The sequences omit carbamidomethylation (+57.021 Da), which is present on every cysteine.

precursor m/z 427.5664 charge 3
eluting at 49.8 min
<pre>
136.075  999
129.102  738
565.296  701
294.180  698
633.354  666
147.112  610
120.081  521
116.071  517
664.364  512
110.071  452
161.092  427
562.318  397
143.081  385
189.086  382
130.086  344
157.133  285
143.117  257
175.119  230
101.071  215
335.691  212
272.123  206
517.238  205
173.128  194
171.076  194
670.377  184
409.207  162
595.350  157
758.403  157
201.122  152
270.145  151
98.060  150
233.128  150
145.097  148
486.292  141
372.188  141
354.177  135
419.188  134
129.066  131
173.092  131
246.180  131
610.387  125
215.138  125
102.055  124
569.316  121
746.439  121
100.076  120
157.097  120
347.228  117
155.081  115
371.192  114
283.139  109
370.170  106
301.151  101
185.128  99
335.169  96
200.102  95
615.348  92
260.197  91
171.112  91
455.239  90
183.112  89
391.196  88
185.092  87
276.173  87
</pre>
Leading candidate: ATAGAYIASQTVK
ID confidence: very high
Other candidates: nothing close
Calculated mass: 1279.6772 Da | Intensity explained: 37% | Bonds covered: 9 of 12 | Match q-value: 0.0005 | From protein: Proteasome subunit beta type-5 (Psmb5, O55234) | Position in protein: 79-91 | Neutral mass: 1279.677 Da
What each peak is: 101.07 [immonium Q], 129.10 [y1-18], 130.09 [y1-17], 136.08 [immonium Y], 145.10 [a2], 147.11 [y1], 155.08 [b2-18], 173.09 [b2], 200.10 [int AGA], 246.18 [y2], 283.14 [b4-18], 301.15 [b4], 347.23 [y3], 354.18 [b5-18], 372.19 [b5], 517.24 [b6-18], 562.32 [y5], 615.35 [y6-18], 633.35 [y6], 746.44 [y7]

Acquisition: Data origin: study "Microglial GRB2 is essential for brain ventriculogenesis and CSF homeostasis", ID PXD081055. The sample was sourced from Mus musculus. The sample: material: whole brain; genotype: wild type (Grb2 fl/fl control). Proteins were subjected to digestion with trypsin. Instrument and fragmentation method: Q Exactive Plus, HCD.